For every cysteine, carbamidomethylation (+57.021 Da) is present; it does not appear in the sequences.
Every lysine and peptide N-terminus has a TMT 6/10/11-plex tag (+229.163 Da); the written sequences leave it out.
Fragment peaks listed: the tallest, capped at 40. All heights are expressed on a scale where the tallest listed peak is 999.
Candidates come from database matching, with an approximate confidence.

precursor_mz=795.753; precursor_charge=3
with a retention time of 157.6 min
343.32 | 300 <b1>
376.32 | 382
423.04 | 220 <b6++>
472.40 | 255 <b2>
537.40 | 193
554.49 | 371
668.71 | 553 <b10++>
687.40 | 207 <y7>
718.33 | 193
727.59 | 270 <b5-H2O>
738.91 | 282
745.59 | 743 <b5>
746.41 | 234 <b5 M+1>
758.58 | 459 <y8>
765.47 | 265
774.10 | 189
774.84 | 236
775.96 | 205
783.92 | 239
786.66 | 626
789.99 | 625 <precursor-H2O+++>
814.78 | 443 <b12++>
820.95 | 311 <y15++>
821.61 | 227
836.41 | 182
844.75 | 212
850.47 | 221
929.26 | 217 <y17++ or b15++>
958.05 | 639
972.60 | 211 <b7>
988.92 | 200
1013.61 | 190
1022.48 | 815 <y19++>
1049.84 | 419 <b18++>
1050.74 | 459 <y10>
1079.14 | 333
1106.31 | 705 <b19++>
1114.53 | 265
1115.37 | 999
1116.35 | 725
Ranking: {"LEGSEVQLVEYEASAAGLIR plus a sodium ion in place of a proton (+21.982 Da), site not determined": "40%"}

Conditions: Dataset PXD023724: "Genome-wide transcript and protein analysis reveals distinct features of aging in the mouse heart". The sample analysed here came from Mus musculus. Cross-sectional aging study of hearts from genetically diverse Diversity Outbred mice at 6, 12 and 18 months of age, combining transcriptome and TMT proteome data to find age-related changes and genetic loci modulating them. Ten mice of mixed age and sex were labelled per TMT 10-plex batch, and each batch was fractionated. Experimental condition: strain: Diversity Outbred; material: heart; mixed in run: 10 mice of ages 6, 12 and 18 months, both sexes. Proteins were cut into peptides with trypsin. These are CID spectra acquired on Orbitrap Fusion. Expect fragment mass errors of up to 0.5 m/z.